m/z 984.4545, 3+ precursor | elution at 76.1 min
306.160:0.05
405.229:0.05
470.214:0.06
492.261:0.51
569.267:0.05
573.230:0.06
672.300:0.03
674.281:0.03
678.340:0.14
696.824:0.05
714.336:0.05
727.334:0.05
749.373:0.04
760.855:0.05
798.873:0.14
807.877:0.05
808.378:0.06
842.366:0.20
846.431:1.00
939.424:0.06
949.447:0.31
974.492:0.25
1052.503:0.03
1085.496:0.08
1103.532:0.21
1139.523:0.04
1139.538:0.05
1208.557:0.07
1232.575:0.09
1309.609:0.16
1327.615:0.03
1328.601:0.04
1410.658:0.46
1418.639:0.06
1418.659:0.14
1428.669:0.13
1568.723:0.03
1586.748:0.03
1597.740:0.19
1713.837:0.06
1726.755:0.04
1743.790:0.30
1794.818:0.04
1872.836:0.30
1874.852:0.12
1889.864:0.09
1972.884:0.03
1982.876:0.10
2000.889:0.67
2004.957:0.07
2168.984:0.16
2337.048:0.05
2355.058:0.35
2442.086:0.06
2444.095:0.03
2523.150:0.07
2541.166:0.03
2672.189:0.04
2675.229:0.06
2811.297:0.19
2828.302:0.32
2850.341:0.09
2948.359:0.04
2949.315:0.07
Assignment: [+57.0215]-SMVNANASDPLSSTTWEEQPAWSVMR (confidence 0.25) / SMVNANASD[+57.0215]PLSSTTWEEQPAWSVMR (confidence 0.20) / SM[+57.0215]VNANASDPLSSTTWEEQPAWSVMR (confidence 0.15)
Positional isomers that this scan does not fully resolve.
Measured neutral mass: 2950.342 Da
Assigned peaks under the best match:
y2 306.160
y3 405.229
y4 492.261
int WEEQ 573.230
y5 678.340
y6 749.373
y7 846.431
y8 974.492
y9 1103.532
y20^2 1139.523
y10 1232.575
y11 1418.659
y15 1794.818
y17 2004.957
b22-H2O 2442.086

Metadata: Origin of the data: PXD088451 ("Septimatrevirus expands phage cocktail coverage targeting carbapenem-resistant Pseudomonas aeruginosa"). Enzyme: trypsin. MS instrument: timsTOF HT.